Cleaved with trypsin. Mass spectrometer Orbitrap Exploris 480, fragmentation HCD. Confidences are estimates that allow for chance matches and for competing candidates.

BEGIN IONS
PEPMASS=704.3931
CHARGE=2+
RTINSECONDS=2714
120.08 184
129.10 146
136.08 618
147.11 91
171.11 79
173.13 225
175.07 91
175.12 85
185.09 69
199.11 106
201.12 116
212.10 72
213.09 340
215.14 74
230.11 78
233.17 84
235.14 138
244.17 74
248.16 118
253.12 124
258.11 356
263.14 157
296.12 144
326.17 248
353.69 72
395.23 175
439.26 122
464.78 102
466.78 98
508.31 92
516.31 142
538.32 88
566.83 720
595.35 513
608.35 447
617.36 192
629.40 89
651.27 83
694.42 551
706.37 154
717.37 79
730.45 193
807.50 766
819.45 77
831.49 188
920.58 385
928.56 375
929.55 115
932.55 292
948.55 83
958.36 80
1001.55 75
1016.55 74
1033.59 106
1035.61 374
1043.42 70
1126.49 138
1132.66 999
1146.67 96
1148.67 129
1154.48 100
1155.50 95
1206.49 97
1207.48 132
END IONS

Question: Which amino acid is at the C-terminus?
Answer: Lysine (K)

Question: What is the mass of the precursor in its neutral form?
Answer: From (m/z − 1.00728) × 2 we get 1406.772 Da.

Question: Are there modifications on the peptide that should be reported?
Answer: Nope.

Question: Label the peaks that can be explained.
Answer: [(1132.66, "y10"), (807.50, "y7"), (566.83, "y10^2"), (694.42, "y6"), (595.35, "y5"), (608.35, "y11-H2O^2"), (920.58, "y8"), (1035.61, "y9"), (258.11, "b3-H2O"), (213.09, "internal PD"), (326.17, "internal PDI"), (173.13, "internal SI-CO"), (617.36, "y11^2"), (120.08, "immonium F"), (395.23, "y3"), (129.10, "y1-H2O"), (439.26, "internal PDIL"), (248.16, "y2"), (201.12, "internal SI"), (199.11, "internal TP"), (508.31, "y4"), (147.11, "y1"), (175.07, "b2"), (538.32, "internal PDILV"), (171.11, "internal TP-CO"), (185.09, "internal PD-CO")]

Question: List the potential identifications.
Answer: SSTPDILVSIFTK
Confidence in the match: 99%

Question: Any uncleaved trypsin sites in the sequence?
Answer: Missed sites: 0.

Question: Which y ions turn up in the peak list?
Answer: y1, y2, y3, y4, y5, y6, y7, y8, y9, y10 and y11.